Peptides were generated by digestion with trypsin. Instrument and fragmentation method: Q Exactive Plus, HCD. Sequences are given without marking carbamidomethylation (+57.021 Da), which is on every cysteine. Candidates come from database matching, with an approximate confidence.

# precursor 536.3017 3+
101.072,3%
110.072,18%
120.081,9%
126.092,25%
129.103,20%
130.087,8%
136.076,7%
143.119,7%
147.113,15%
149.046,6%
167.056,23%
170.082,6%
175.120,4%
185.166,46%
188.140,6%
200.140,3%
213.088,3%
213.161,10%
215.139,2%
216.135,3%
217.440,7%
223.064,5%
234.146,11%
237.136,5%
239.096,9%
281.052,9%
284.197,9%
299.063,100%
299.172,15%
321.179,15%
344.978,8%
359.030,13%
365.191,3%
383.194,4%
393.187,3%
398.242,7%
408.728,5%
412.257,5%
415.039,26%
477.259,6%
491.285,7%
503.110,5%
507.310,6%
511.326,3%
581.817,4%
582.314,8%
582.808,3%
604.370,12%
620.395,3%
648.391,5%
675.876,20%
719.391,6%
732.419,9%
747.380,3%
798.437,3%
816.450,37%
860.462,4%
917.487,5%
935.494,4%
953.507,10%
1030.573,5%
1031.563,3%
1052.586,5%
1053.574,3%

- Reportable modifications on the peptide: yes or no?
  Yes, list malonylation on K3.

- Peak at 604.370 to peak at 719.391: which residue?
  They sit 115.021 apart, and that matches aspartate (D) (residue mass 115.027).

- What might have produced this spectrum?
  VLK[Malonyl]QVHPDIGISSK (prob. 99%)

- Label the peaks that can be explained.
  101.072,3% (imm(Q))
110.072,18% (imm(H))
120.081,9% (?)
126.092,25% (?)
129.103,20% (y1-H2O)
130.087,8% (y1-NH3)
136.076,7% (?)
143.119,7% (?)
147.113,15% (y1)
149.046,6% (?)
167.056,23% (?)
170.082,6% (?)
175.120,4% (?)
185.166,46% (a2)
188.140,6% (?)
200.140,3% (?)
213.088,3% (?)
213.161,10% (b2)
215.139,2% (?)
216.135,3% (y2-H2O)
217.440,7% (?)
223.064,5% (?)
234.146,11% (y2)
237.136,5% (?)
239.096,9% (?)
281.052,9% (?)
284.197,9% (internal IGI)
299.063,100% (?)
299.172,15% (?)
321.179,15% (y3)
344.978,8% (?)
359.030,13% (?)
365.191,3% (internal QVH)
383.194,4% (internal PDIG)
393.187,3% (?)
398.242,7% (?)
408.728,5% (y8++)
412.257,5% (?)
415.039,26% (?)
477.259,6% (y9++)
491.285,7% (y5)
503.110,5% (?)
507.310,6% (?)
511.326,3% (?)
581.817,4% (y11-H2O++)
582.314,8% (y11-NH3++)
582.808,3% (y11-NH3++ M+1)
604.370,12% (y6)
620.395,3% (?)
648.391,5% (?)
675.876,20% (?)
719.391,6% (y7)
732.419,9% (?)
747.380,3% (?)
798.437,3% (y8-H2O)
816.450,37% (y8)
860.462,4% (?)
917.487,5% (?)
935.494,4% (y9-H2O)
953.507,10% (y9)
1030.573,5% (?)
1031.563,3% (?)
1052.586,5% (y10)
1053.574,3% (y10 M+1)

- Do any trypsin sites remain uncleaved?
  No, none.